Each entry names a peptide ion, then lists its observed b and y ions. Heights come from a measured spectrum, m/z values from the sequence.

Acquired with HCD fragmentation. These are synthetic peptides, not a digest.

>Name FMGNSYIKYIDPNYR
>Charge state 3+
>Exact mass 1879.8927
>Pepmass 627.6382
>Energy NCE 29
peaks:
175.119=13[y1]  275.143=5[y4++]  279.116=10[b2]  450.181=4[b4]  452.225=3[y3]  534.777=9[y8++]
549.278=98[y4]  591.319=11[y9++]  609.305=9[b10++]  664.305=17[y5]  773.388=6[y12++]  777.389=18[y6]
801.899=100[y13++]  867.419=42[y14++]  940.452=30[y7]  941.455=12[b8]  1068.547=17[y8]  1104.518=4[b9]
1181.631=6[y9]

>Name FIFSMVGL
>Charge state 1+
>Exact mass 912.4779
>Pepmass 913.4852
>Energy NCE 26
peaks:
261.160=100[b2]  288.192=32[y3]  408.228=46[b3]  419.232=18[y4]  495.260=61[b4]  626.301=80[b5]
725.369=81[b6]

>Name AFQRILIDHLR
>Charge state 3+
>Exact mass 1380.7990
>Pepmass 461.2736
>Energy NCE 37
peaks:
175.119=45[y1]  213.135=13[y3++]  219.113=8[b2]  252.140=9[b4++]  270.648=5[y4++]  288.203=20[y2]
308.682=2[b5++]  327.190=2[y5++]  347.171=2[b3]  365.224=1[b6++]  383.732=1[y6++]  425.262=100[y3]
503.272=40[b4]  518.325=8[y8++]  540.289=47[y4]  547.809=1[b9++]  582.354=36[y9++]  616.357=23[b5]
653.373=29[y5]  655.888=26[y10++]  729.441=17[b6]  766.457=12[y6]  842.525=1[b7]  879.541=7[y7]
957.552=5[b8]

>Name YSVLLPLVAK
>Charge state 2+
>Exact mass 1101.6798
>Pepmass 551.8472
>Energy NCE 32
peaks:
147.113=4[y1]  218.150=12[y2]  251.103=45[b2]  264.181=1[y5++]  317.218=16[y3]  320.723=2[y6++]
350.171=14[b3]  377.265=1[y7++]  426.799=1[y8++]  430.302=3[y4]  463.255=5[b4]  527.355=100[y5]
576.339=1[b5]  640.439=52[y6]  673.392=1[b6]  753.523=54[y7]  786.476=1[b7]  852.592=28[y8]
939.624=21[y9]

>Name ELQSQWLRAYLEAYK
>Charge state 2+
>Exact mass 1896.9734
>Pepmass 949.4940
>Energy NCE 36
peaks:
147.113=98[y1]  243.134=28[b2]  310.176=100[y2]  371.193=16[b3]  381.213=54[y3]  458.225=5[b4]
510.256=21[y4]  521.277=7[b8++]  556.796=10[b9++]  586.283=5[b5]  623.340=11[y5]  638.328=8[b10++]
764.401=2[y12++]  772.362=9[b6]  786.403=5[y6]  828.431=4[y13++]  857.440=6[y7]  885.446=8[b7]
1013.541=15[y8]  1041.548=16[b8]  1112.585=19[b9]  1126.625=14[y9]  1275.648=28[b10]  1312.705=18[y10]
1388.732=11[b11]  1440.763=7[y11]  1517.775=30[b12]  1527.795=15[y12]  1588.812=10[b13]

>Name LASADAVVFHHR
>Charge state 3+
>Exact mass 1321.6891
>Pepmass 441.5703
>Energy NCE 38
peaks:
175.119=100[y1]  185.128=37[b2]  225.122=13[y3++]  272.160=5[b3]  298.656=8[y4++]  312.178=36[y2]
348.190=12[y5++]  397.725=10[y6++]  433.243=7[y7++]  449.237=42[y3]  596.305=80[y4]  695.374=91[y5]
794.442=36[y6]  865.479=27[y7]  980.506=20[y8]  1051.543=5[y9]

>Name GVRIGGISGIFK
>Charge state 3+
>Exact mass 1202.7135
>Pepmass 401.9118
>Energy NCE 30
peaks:
147.113=18[y1]  157.097=2[b2]  204.136=1[y3++]  270.666=1[b6++]  276.163=11[y5++]  294.181=51[y2]
327.208=1[b7++]  332.705=1[y6++]  370.724=2[b8++]  399.235=1[b9++]  407.265=10[y3]  426.282=2[b4]
464.287=30[y4]  483.304=9[b5]  524.319=12[y10++]  540.325=100[b6]  551.319=64[y5]  573.853=1[y11++]
653.409=19[b7]  664.403=1[y6]  721.424=2[y7]  740.441=1[b8]  778.446=1[y8]  797.463=2[b9]
910.547=1[b10]

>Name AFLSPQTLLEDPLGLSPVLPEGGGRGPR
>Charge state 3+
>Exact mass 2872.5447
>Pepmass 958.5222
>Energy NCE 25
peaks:
175.119=2[y1]  219.113=66[b2]  328.683=3[y7++]  332.197=42[b3]  419.229=34[b4]  441.731=17[y9++]
498.273=7[y10++]  596.333=9[y12++]  639.849=6[y13++]  656.359=3[y7]  696.391=3[y14++]  724.902=4[y15++]
745.388=5[b7]  829.970=100[y17++]  858.472=5[b8]  882.454=3[y9]  887.484=21[y18++]  952.005=33[y19++]
971.556=2[b9]  1008.547=42[y20++]  1065.089=19[y21++]  1100.599=2[b10]  1115.613=24[y22++]  1179.642=9[y23++]
1215.626=3[b11]  1228.169=62[y24++]  1271.685=13[y25++]  1273.187=34[b25++]  1328.227=3[y26++]  1658.934=3[y17]

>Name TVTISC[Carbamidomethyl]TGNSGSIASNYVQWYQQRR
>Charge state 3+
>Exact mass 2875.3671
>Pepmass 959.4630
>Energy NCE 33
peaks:
175.119=8[y1]  201.123=45[b2]  302.171=46[b3]  415.255=3[b4]  532.773=3[y7++]  720.860=3[y10++]
764.376=7[y11++]  799.895=12[y12++]  856.437=5[y13++]  899.953=6[y14++]  928.464=24[y15++]  971.980=24[y16++]
1029.001=17[y17++]  1057.512=54[y18++]  1108.036=39[y19++]  1188.051=35[y20++]  1231.567=100[y21++]  1288.109=22[y22++]
1338.633=22[y23++]

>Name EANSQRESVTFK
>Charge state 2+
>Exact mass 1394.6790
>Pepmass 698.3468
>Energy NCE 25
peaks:
147.113=66[y1]  294.181=96[y2]  395.229=83[y3]  494.297=11[y4]  501.236=8[b9++]  551.760=28[b10++]
581.329=25[y5]  598.307=41[y10++]  633.826=80[y11++]  686.322=10[b6]  710.372=14[y6]  815.364=18[b7]
902.396=14[b8]  1001.465=77[b9]  1081.564=9[y9]  1102.512=100[b10]  1195.607=6[y10]  1249.581=69[b11]

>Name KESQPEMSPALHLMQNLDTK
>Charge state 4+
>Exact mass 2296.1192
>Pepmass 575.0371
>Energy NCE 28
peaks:
147.113=21[y1]  173.092=3[b3++]  237.121=2[b4++]  248.160=34[y2]  258.145=3[b2]  285.648=5[b5++]
345.177=2[b3]  350.169=14[b6++]  363.187=6[y3]  415.689=1[b7++]  459.205=2[b8++]  460.915=17[y12+++]
473.235=67[b4]  489.926=3[y13+++]  550.282=12[y9++]  570.288=12[b5]  590.314=6[y5]  606.824=10[y10++]
608.971=13[y16+++]  642.342=10[y11++]  668.322=2[b12++]  690.869=100[y12++]  699.331=43[b6]  718.373=9[y6]
734.385=57[y13++]  799.905=50[y14++]  830.371=13[b7]  849.413=15[y7]  864.426=3[y15++]  962.498=15[y8]
1099.556=10[y9]

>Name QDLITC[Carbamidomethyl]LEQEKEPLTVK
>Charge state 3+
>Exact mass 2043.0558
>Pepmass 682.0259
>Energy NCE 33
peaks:
147.113=25[y1]  244.093=31[b2]  246.181=18[y2]  347.229=14[y3]  357.177=27[b3]  407.755=3[y7++]
460.313=1[y4]  470.261=2[b4]  557.366=37[y5]  571.309=1[b5]  600.827=8[y10++]  657.369=16[y11++]
686.408=12[y6]  737.385=35[y12++]  787.908=100[y13++]  792.882=1[b13++]  814.503=14[y7]  844.450=27[y14++]
900.992=12[y15++]  943.546=12[y8]  958.506=7[y16++]  1071.604=10[y9]  1200.647=11[y10]  1230.567=2[b10]
1313.731=6[y11]  1574.809=1[y13]

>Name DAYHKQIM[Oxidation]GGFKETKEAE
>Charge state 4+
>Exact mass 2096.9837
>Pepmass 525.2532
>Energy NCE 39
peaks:
148.060=100[y1]  187.071=26[b2]  219.098=28[y2]  348.140=2[y3]  350.135=3[b3]  372.177=9[b6++]
417.714=8[y7++]  422.197=3[b11+++]  428.719=3[b7++]  476.235=15[y4]  487.194=10[b4]  491.248=2[y8++]
519.759=2[y9++]  537.940=3[y14+++]  548.269=11[y10++]  577.283=23[y5]  583.626=7[y15+++]  584.291=6[b15+++]
615.289=10[b5]  621.787=3[y11++]  627.305=2[b16+++]  637.980=2[y16+++]  678.329=2[y12++]  706.325=11[y6]
742.359=2[y13++]  743.347=10[b6]  806.406=4[y14++]  834.420=8[y7]  856.431=3[b7]  1095.532=2[y10]